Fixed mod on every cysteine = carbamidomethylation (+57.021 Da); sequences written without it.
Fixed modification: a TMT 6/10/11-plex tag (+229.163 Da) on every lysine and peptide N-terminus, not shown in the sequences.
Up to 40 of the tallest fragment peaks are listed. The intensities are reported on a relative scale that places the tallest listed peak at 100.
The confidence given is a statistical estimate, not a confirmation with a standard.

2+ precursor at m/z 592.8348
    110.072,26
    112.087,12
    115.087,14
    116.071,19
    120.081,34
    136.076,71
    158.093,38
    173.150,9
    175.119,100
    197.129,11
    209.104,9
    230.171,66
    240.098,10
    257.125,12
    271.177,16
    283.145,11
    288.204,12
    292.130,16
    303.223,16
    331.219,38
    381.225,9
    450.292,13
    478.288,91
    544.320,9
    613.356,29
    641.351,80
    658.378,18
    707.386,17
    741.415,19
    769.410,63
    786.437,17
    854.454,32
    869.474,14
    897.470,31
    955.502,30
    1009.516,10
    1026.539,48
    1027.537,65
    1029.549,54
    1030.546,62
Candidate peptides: {"TFYQQLR": "99%"}
Calculated mass: 1183.6552 Da
Mass error: -0.2 ppm
Intensity explained: 66%
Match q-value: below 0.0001
Source protein: Eukaryotic translation initiation factor 3 subunit C (eIF3c, A1ZAX1)
Organism: Drosophila melanogaster
Neutral mass: 1183.655 Da
Residues whose order the peaks leave open: none
Fragment ions: 112.087 [immonium R-NH3] | 120.081 [immonium F] | 136.076 [immonium Y] | 158.093 [y1-NH3] | 175.119 [y1] | 230.171 [cleaved tag] | 257.125 [int(QQ)] | 271.177 [y2-NH3] | 288.204 [y2] | 292.130 [int(YQ)] | 303.223 [a1] | 331.219 [b1] | 450.292 [a2] | 478.288 [b2] | 544.320 [y4] | 613.356 [a3] | 641.351 [b3] | 707.386 [y5] | 741.415 [a4] | 769.410 [b4] | 854.454 [y6] | 869.474 [a5] | 897.470 [b5]

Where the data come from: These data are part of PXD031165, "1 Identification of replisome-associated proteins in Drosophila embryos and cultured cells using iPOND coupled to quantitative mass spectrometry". Sample from Drosophila melanogaster. The sample: extract: iPOND streptavidin pull-down of EdU-labelled nascent chromatin; multiplexed conditions: EdU pulse and thymidine chase replicates. Protein digestion was performed with trypsin. Note that fragmentation was by HCD.